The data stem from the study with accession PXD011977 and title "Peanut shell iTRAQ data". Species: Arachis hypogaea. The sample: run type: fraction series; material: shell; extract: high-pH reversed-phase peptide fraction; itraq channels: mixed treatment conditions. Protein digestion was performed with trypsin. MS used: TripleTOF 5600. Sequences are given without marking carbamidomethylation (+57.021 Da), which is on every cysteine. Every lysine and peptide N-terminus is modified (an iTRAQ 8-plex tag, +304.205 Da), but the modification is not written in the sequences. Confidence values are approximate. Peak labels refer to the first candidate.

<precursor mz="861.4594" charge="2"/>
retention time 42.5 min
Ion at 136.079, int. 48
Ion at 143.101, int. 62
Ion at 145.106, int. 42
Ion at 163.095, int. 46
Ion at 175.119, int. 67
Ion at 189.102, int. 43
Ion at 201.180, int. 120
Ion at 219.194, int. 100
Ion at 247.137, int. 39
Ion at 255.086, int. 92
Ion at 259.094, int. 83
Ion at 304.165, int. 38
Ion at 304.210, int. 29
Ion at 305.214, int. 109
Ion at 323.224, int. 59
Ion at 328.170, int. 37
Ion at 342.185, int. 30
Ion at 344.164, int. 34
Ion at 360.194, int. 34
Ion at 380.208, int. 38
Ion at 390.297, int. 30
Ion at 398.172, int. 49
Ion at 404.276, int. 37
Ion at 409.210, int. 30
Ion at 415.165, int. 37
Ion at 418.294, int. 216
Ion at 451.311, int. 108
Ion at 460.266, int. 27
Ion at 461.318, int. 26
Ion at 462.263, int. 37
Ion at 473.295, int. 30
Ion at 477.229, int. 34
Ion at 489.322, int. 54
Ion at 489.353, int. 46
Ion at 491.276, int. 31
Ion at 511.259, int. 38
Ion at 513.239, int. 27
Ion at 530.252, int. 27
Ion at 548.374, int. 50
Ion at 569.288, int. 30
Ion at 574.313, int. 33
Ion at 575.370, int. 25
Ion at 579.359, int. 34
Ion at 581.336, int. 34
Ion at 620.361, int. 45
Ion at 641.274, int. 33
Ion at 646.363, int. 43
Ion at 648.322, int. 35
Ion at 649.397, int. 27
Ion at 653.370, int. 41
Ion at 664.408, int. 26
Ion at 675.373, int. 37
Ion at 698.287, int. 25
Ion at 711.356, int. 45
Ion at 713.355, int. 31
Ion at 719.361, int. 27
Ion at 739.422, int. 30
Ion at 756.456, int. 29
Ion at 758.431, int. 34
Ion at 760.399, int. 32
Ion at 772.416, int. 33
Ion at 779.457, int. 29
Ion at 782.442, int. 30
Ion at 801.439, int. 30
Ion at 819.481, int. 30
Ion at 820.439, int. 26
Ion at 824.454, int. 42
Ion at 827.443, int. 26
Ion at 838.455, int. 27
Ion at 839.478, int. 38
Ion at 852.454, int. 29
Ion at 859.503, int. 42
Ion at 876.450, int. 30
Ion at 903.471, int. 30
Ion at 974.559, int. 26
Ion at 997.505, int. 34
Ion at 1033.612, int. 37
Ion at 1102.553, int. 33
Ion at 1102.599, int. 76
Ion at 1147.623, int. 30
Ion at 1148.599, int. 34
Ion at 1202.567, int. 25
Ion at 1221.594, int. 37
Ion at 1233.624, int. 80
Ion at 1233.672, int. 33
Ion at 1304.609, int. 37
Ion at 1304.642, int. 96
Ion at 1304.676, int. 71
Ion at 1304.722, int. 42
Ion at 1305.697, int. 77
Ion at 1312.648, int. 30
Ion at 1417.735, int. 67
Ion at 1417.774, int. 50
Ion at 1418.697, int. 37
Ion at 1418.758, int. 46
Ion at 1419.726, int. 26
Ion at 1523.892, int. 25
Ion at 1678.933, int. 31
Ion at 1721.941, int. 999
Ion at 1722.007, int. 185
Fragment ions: 175.119 is y1 +R | 462.263 is y4 +SSI | 575.370 is y5 +L | 646.363 is y6 +A | 903.471 is y8 +EQ | 974.559 is y9 +A | 1102.599 is y11 +GA | 1233.624 is y12 +M | 1304.676 is y13 +A | 418.294 is b1 +I | 489.322 is b2 +A | 620.361 is b3 +M | 819.481 is b6 +GAA | 1147.623 is b9 +EQA | 756.456 is y7-H2O | 801.439 is b6-H2O | 1417.735 is b12-NH3 | 390.297 is a1 | 852.454 is prec-H2O++ | 1721.941 is prec | 305.214 is whole tag | 1305.697 is y13 iso1 | 1418.758 is b12-NH3 iso1
Top hit: IAMGAAEQALSSIR (99%)
Modifications: only the fixed ones
Elemental formula: C66[13C]7H128N21[15N]O23S
Calculated mass: 1720.9449 Da
Intensity explained: 41%
Bonds covered: 9 of 13
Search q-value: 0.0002
Neutral mass: 1720.904 Da
Residues the ladder does not order: G4-A5, E7-Q8, S11-I13